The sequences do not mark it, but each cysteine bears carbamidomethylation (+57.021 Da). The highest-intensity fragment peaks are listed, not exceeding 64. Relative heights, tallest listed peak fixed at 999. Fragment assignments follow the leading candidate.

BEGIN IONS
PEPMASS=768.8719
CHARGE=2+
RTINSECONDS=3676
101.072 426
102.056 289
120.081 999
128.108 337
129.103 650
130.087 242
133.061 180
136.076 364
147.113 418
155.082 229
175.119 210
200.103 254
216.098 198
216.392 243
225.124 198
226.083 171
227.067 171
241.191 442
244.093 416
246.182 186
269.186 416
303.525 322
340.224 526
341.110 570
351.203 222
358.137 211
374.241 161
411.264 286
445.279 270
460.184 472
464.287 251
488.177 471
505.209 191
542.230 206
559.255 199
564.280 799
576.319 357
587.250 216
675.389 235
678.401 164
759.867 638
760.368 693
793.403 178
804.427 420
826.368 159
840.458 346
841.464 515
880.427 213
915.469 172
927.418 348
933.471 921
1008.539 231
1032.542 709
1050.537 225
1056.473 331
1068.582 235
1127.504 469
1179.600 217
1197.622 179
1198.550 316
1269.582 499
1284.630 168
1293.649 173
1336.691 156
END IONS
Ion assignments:
mz,ion
147.113,y1
246.182,y2
374.241,y3
445.279,y4
576.319,y5
675.389,y6
804.427,y7
933.471,y8
1032.542,y9
1179.600,y10
1293.649,y11
244.093,b2
358.137,b3
505.209,b4
129.103,y1-H2O
130.087,y1-NH3
915.469,y8-H2O
226.083,b2-H2O
227.067,b2-NH3
341.110,b3-NH3
488.177,b4-NH3
587.250,b5-NH3
101.072,a1
216.098,a2
759.867,precursor-H2O++
760.368,precursor-NH3++
200.103,int(AQ)
102.056,imm E
120.081,imm F
Peptide: QDNFVEEVMAQVK, probability 99%
Molecular formula: C66H105N17O23S
Theoretical neutral mass: 1535.7290 Da
Precursor error: +0.2 ppm
Matched intensity: 51%
Cleavages seen: 11 of 12
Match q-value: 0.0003
From protein: Elongation factor Ts (tsf, A0ABT6TH80)
Location: 203-215
Neutral mass: 1535.729 Da

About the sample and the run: The sample material stems from Cohnella sp. Culture supernatants in LDS buffer, short NuPAGE run, in-gel trypsin digestion; nanoLC C18 110 min gradient on Q Exactive HF-X, positive DDA HCD; MaxQuant LFQ. Conditions of this sample: strain: 56 VKM B-36720; genome: JAZDQE000000000; material: culture supernatant (secretome); extract: in-gel tryptic digest. The peptides come from proteins digested with trypsin. Fragmented using HCD.